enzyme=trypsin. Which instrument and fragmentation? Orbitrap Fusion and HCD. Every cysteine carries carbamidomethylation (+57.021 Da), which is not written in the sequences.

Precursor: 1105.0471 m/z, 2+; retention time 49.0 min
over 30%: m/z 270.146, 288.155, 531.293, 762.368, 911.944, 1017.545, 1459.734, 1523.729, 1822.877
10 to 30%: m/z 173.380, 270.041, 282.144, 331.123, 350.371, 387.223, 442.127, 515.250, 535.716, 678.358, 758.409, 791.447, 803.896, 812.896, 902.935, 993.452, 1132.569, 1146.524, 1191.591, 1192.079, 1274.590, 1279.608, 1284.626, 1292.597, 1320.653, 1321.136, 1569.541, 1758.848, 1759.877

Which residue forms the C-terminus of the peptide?
Lysine, i.e. K.

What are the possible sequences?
{"SSIVPTTPFM(+15.99)DPEIFPWTK": "99%"}

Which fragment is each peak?
270.146 is b3-H2O, 288.155 is b3, 387.223 is b4, 531.293 is y4, 678.358 is y5, 762.368 is y12++, 791.447 is y6, 812.896 is y13++, 902.935 is y15-H2O++, 911.944 is y15++, 1017.545 is y8, 1132.569 is y9, 1279.608 is y10, 1459.734 is y12-CH4SO, 1523.729 is y12, 1822.877 is y15

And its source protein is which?
Aspartyl/asparaginyl beta-hydroxylase (FEAC_21390, A0A0D8FS92), residues 52 to 70.

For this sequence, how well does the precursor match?
The calculated m/z equals 1105.0479; accordingly, the error equals -0.7 ppm.